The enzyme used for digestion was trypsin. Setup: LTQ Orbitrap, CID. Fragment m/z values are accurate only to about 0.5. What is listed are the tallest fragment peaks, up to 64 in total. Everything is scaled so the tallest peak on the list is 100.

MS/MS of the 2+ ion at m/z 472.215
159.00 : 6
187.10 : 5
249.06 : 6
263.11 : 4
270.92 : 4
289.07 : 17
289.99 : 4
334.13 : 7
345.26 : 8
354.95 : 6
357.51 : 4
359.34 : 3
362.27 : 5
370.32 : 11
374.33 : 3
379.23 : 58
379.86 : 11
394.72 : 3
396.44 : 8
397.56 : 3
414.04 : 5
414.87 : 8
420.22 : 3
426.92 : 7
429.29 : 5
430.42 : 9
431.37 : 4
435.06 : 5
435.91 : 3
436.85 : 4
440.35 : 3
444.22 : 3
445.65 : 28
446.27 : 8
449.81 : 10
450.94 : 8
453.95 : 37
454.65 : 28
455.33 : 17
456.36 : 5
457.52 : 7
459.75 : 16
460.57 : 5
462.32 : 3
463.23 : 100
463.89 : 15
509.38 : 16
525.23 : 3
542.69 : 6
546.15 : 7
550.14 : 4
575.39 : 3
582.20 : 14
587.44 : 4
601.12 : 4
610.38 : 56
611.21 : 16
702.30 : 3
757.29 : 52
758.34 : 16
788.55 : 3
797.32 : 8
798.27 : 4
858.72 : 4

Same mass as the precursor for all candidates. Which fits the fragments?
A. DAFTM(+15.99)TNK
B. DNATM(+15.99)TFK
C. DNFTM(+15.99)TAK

A, which is DAFTM(+15.99)TNK.

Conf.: 99%
Peak assignments:
362.27 y3
509.38 y4
610.38 y5
757.29 y6
379.23 y6^2+
414.87 y7^2+
187.10 b2
334.13 b3
435.06 b4
582.20 b5
797.32 b7
345.26 y3-17
370.32 y6-18^2+
159.00 a2
463.23 precursor-18^2+
611.21 y5 isotope
758.34 y6 isotope
798.27 b7 isotope